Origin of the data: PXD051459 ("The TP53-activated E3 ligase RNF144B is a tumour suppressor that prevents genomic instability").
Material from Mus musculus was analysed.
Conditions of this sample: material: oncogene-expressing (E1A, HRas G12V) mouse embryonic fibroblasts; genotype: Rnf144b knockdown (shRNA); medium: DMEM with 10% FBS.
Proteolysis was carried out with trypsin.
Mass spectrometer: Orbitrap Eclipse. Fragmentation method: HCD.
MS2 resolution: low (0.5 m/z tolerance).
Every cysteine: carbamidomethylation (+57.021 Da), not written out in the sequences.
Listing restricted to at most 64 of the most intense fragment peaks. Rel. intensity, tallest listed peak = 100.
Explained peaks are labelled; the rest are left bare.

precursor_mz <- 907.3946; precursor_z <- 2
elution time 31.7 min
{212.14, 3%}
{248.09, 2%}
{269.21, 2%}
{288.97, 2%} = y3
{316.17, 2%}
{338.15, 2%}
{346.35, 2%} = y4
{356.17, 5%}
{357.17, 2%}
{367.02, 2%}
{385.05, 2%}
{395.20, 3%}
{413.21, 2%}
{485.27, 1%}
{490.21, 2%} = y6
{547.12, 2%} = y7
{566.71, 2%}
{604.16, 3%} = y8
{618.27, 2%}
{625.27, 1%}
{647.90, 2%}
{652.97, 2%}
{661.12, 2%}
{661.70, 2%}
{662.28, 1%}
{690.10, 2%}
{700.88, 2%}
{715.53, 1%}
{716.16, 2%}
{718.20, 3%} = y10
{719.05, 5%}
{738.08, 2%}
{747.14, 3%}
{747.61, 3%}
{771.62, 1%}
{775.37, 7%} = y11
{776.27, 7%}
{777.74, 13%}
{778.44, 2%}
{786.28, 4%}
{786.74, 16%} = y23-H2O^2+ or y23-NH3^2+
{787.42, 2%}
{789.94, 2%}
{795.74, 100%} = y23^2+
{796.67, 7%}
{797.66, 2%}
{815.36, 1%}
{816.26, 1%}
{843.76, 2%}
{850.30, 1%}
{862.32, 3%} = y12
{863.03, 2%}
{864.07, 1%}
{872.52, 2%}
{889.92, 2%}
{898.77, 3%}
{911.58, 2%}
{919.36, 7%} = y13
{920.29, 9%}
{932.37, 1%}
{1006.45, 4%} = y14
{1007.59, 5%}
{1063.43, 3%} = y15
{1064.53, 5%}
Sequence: [Gln->pyro-Glu]-QIPGGGSGGGGSGSGGGGGGSGGGR, probability 0.99
Molecular formula: C68H108N28O31 | Intensity explained: 53% | Bond coverage: 12 of 24 | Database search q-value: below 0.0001 | Organism: Mus musculus | Measured neutral mass: 1812.775 Da | Residues whose order the peaks leave open: Q1-I2, P3-G10, G20-S21, G23-R25